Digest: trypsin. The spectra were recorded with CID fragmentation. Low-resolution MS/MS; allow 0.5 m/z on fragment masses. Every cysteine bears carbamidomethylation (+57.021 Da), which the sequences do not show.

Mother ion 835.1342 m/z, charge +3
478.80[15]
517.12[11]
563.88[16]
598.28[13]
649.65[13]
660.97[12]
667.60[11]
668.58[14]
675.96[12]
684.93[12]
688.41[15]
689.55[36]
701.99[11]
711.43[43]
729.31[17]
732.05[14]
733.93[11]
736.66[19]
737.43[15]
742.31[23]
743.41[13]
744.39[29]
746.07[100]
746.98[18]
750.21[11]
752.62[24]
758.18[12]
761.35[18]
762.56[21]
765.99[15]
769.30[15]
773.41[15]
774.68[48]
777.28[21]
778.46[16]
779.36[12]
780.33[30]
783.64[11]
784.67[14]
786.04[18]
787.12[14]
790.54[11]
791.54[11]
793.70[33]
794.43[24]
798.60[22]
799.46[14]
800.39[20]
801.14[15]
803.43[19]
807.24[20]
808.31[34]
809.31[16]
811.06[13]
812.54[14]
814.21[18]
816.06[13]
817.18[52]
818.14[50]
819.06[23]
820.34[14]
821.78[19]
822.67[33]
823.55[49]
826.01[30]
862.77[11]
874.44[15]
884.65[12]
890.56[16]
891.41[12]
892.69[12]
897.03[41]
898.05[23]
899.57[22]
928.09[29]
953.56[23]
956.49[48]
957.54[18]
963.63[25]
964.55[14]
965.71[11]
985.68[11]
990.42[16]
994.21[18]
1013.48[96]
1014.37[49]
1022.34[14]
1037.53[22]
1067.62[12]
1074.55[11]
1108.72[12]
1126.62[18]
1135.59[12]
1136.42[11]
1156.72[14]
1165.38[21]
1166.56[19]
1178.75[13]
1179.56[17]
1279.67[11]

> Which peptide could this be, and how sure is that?
KLQDLLPTIINQLGPDNLDNLR
Confidence in the match: 99%
Other contenders: nothing close

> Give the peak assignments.
744.39 [y6], 956.49 [y8], 1013.48 [y9], 1126.62 [y10], 684.93 [y12++], 897.03 [y16++], 953.56 [y17++], 1067.62 [y19++], 598.28 [b5], 711.43 [b6], 689.55 [b12++], 746.07 [b13++], 774.68 [b14++], 994.21 [b18++], 1108.72 [b20++], 1165.38 [b21++], 957.54 [y8 isotope], 1014.37 [y9 isotope]

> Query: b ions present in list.
b5, b6, b12, b13, b14, b18, b20 and b21.

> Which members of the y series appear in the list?
y6, y8, y9, y10, y12, y16, y17 and y19.

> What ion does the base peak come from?
You are looking at b13++ at m/z 746.07, which corresponds to the first 13 residues (KLQDLLPTIINQL), charge 2+.

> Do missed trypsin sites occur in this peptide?
Total missed: 1 (after K1).